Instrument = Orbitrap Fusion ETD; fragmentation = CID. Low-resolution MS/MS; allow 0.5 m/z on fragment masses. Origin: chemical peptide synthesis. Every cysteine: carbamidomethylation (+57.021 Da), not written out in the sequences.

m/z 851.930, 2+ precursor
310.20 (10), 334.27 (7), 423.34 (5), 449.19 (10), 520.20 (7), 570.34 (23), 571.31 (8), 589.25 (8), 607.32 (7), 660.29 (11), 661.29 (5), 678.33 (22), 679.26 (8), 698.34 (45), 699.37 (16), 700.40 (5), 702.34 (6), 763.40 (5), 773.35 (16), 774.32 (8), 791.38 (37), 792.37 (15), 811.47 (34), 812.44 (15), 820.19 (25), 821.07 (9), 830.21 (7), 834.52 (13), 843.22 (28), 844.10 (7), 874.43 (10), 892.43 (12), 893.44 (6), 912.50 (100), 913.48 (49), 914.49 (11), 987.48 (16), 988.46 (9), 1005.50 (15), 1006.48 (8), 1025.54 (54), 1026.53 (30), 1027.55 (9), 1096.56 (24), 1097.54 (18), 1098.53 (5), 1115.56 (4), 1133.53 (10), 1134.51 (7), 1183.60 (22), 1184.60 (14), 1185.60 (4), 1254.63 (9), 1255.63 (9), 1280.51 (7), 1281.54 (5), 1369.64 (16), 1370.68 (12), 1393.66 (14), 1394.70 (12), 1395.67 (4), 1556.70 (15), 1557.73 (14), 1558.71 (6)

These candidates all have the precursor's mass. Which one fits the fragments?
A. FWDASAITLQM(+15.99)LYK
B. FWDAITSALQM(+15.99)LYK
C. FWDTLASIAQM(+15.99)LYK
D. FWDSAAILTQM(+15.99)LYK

Choose A, FWDASAITLQM(+15.99)LYK. The counts of b and y ions that match are 23 for A, 18 for B, 14 for C and 19 for D.

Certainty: 99%
Peak assignments: 310.20 y(2)+, 334.27 b(2)+, 423.34 y(3)+, 449.19 b(3)+, 520.20 b(4)+, 570.34 y(4)+, 571.31 y(4)+ isotope, 589.25 b(5)-H2O+, 607.32 b(5)+, 660.29 b(6)-H2O+, 678.33 b(6)+, 679.26 b(6)+ isotope, 698.34 y(5)+, 699.37 y(5)+ isotope, 763.40 a(7)+, 773.35 b(7)-H2O+, 774.32 b(7)-H2O+ isotope, 791.38 b(7)+, 792.37 b(7)+ isotope, 811.47 y(6)+, 812.44 y(6)+ isotope, 843.22 prec-H2O++, 874.43 b(8)-H2O+, 892.43 b(8)+, 893.44 b(8)+ isotope, 912.50 y(7)+, 913.48 y(7)+ isotope, 987.48 b(9)-H2O+, 988.46 b(9)-H2O+ isotope, 1005.50 b(9)+, 1006.48 b(9)+ isotope, 1025.54 y(8)+, 1026.53 y(8)+ isotope, 1096.56 y(9)+, 1097.54 y(9)+ isotope, 1115.56 b(10)-H2O+, 1133.53 b(10)+, 1134.51 b(10)+ isotope, 1183.60 y(10)+, 1184.60 y(10)+ isotope, 1254.63 y(11)+, 1255.63 y(11)+ isotope, 1280.51 b(11)+, 1281.54 b(11)+ isotope, 1369.64 y(12)+, 1370.68 y(12)+ isotope, 1393.66 b(12)+, 1394.70 b(12)+ isotope, 1556.70 b(13)+, 1557.73 b(13)+ isotope